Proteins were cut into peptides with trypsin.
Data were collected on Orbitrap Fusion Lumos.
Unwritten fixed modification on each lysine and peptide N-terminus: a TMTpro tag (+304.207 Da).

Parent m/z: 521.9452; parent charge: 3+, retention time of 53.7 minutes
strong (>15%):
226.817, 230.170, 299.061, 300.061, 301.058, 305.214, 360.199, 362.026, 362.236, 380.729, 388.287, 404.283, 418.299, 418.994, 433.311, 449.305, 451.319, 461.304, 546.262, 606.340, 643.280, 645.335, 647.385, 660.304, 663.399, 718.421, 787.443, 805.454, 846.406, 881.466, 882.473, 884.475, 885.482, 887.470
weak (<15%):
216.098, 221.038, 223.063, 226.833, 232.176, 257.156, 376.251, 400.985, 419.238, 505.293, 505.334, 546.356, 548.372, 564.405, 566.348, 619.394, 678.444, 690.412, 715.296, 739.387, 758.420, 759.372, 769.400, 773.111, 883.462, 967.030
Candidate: GVWASVNGEGQR
Conf.: almost certain
Lower-ranked matches: none
Formula: C61[13C]7H107N19[15N]2O21; Precursor mass error: +0.8 ppm; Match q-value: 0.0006
Identified fragments: [(461.30, "b2"), (660.30, "y6"), (647.39, "b3"), (787.44, "b5-H2O"), (546.26, "y5"), (305.21, "whole tag"), (718.42, "b4"), (846.41, "y8"), (360.20, "y3"), (362.24, "b1"), (643.28, "y6-NH3"), (805.45, "b5"), (433.31, "a2"), (759.37, "y7"), (619.39, "a3")]